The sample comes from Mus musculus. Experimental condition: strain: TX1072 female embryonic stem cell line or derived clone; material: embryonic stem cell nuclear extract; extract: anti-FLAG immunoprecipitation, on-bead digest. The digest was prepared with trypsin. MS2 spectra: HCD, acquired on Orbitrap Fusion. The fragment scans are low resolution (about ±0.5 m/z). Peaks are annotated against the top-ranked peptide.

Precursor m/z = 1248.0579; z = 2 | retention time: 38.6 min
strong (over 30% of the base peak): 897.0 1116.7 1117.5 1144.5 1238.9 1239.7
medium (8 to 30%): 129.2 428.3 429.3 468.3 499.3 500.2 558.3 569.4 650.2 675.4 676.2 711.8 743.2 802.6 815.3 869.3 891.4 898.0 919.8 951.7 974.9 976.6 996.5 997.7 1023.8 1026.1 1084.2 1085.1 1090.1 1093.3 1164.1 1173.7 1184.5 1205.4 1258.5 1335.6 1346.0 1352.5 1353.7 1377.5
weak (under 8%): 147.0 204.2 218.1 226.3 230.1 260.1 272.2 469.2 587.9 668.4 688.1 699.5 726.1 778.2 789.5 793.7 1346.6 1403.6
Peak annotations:
y1 147.0
y4 468.3
y5 569.4
y6 668.4
y7 815.3
y11 1258.5
b5 675.4
b6 789.5
b11 1352.5
y1-H2O 129.2
b11-NH3 1335.6
parent-H2O++ 1238.9
Candidates, best first:
1) EREMENGEFDDKEAFVTSAYK	confident, 99%
PTMs: none | Molecular formula: C107H159N27O40S | Precursor mass error: +2.2 ppm | Bonds covered: 9 of 20 | Protein: Nuclear speckle splicing regulatory protein 1 (Nsrp1, Q5NCR9) | Neutral mass: 2494.101 Da | Order taken from the database: E1-E5, G7-D10, K12-A14, S18-Y20